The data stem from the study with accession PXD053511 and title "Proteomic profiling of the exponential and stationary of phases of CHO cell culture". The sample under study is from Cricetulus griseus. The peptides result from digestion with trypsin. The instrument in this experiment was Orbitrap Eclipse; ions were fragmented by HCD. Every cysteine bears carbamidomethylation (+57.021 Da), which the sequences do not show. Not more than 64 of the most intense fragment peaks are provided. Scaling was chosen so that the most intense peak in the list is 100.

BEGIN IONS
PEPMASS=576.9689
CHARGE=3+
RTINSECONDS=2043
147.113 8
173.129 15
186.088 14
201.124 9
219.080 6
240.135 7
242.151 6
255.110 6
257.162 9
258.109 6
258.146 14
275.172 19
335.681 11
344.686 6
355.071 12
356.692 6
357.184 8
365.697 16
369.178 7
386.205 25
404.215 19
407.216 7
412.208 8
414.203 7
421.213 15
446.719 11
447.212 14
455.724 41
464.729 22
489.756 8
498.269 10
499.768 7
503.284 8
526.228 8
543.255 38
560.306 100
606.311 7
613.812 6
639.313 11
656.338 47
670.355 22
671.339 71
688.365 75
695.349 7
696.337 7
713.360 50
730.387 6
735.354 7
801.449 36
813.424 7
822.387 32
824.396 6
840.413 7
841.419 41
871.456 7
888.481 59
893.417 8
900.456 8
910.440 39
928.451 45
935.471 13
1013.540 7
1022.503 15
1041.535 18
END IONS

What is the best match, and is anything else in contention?
QREELGQSLQGVEQK (confidence 99%)

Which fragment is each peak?
y1 (147.113); y2 (275.172); y3 (404.215); y4 (503.284); y5 (560.306); y6 (688.365); y6^2 (344.686); y7 (801.449); y8 (888.481); b4 (543.255); b5 (656.338); b6 (713.360); b6^2 (357.184); b7 (841.419); b7^2 (421.213); b8 (928.451); b8^2 (464.729); b9 (1041.535); b11^2 (613.812); y2-H2O (257.162); y2-NH3 (258.146); y3-H2O (386.205); y6-H2O (670.355); y6-NH3 (671.339); y6-H2O^2 (335.681); y8-NH3 (871.456); y9-H2O^2 (499.768); b4-NH3 (526.228); b5-NH3 (639.313); b6-H2O (695.349); b6-NH3 (696.337); b7-NH3 (824.396); b7-H2O^2 (412.208); b8-H2O (910.440); b8-H2O^2 (455.724); a7 (813.424); a8 (900.456); a9 (1013.540); int(SL-CO) (173.129); int(GQ) (186.088); int(SL) (201.124); int(LQ) (242.151); int(EQ) (258.109); int(QGVE) (414.203)

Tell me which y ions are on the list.
y1, y2, y3, y4, y5, y6, y7 and y8.

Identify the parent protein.
Cytoskeleton-associated protein 4 isoform X2 (Ckap4, A0A9J7F639), residues 126 to 140.

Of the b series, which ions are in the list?
b4, b5, b6, b7, b8, b9 and b11.